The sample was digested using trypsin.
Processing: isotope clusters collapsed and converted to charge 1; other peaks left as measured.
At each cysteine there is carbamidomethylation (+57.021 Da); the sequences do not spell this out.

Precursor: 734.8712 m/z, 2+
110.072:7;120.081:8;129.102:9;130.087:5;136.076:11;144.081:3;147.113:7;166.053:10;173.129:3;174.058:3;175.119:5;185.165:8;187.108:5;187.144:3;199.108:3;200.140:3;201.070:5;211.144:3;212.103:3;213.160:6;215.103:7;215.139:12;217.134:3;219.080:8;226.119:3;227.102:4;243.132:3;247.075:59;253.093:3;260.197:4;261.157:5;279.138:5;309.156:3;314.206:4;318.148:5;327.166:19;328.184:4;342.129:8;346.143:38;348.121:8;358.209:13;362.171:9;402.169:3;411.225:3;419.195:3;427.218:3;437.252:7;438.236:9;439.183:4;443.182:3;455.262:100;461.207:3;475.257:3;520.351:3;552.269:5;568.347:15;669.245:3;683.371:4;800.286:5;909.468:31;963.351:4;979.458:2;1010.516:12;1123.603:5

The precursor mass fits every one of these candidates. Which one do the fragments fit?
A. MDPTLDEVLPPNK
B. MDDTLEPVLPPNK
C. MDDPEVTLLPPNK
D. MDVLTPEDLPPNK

D (MDVLTPEDLPPNK).

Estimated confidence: 99%
Peak identities: 129.102 is y1-H2O+ | 130.087 is y1-NH3+ | 147.113 is y1+ | 185.165 is VL-CO internal | 187.108 is DV-CO internal | 187.144 is LT-CO internal | 199.108 is TP internal | 211.144 is LP internal | 212.103 is PN internal | 213.160 is VL internal | 215.103 is DV internal | 215.139 is LT internal | 219.080 is a2+ | 227.102 is PE internal | 247.075 is b2+ | 261.157 is y2+ | 309.156 is PPN internal | 314.206 is VLT internal | 318.148 is a3+ | 328.184 is DVL internal | 342.129 is PED internal | 346.143 is b3+ | 358.209 is y3+ | 437.252 is y4-H2O+ | 438.236 is y4-NH3+ | 455.262 is y4+ | 552.269 is PEDLP internal | 568.347 is y5+ | 683.371 is y6+ | 909.468 is y8+ | 1010.516 is y9+ | 1123.603 is y10+